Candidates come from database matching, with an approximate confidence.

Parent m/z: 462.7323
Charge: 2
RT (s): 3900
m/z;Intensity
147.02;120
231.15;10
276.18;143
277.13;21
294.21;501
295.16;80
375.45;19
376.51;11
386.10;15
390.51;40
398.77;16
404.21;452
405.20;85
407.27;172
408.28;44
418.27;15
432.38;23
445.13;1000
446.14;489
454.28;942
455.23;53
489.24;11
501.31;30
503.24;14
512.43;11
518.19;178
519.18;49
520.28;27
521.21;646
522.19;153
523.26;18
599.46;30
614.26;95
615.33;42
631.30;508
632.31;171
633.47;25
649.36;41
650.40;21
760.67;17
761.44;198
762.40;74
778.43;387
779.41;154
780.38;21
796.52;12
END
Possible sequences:
  GAFQNLFQ (99%)
PTMs: none | Molecular formula: C43H61N11O12 | Mass error: -0.1 ppm | Intensity explained: 55% | Bond coverage: 5 of 7 | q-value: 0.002 | Protein: Androgen receptor (AR, P10275) | Observed mass: 923.450 Da | Peptide ends: one end was not made by the enzyme | Order not shown by the fragments: G1-F3
Peaks accounted for: y1 at 147.02; y2 at 294.21; y3 at 407.27; y4 at 521.21; y5 at 649.36; b3 at 276.18; b4 at 404.21; b5 at 518.19; b6 at 631.30; b7 at 778.43; b5-NH3 at 501.31; b6-NH3 at 614.26; b7-NH3 at 761.44; b4 13C at 405.20; y3 13C at 408.28; b5 13C at 519.18; y4 13C at 522.19; b6-NH3 13C at 615.33; y5 13C at 650.40; b7-NH3 13C at 762.40

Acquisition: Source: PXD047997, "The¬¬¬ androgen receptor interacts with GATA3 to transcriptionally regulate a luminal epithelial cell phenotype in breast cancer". Organism of origin: Homo sapiens. The sample: material: breast cancer cell line chromatin; extract: chromatin immunoprecipitation (RIME). Digestion: trypsin. Recorded with CID fragmentation (instrument: LTQ Orbitrap Velos). Low-resolution MS/MS; allow 0.5 m/z on fragment masses.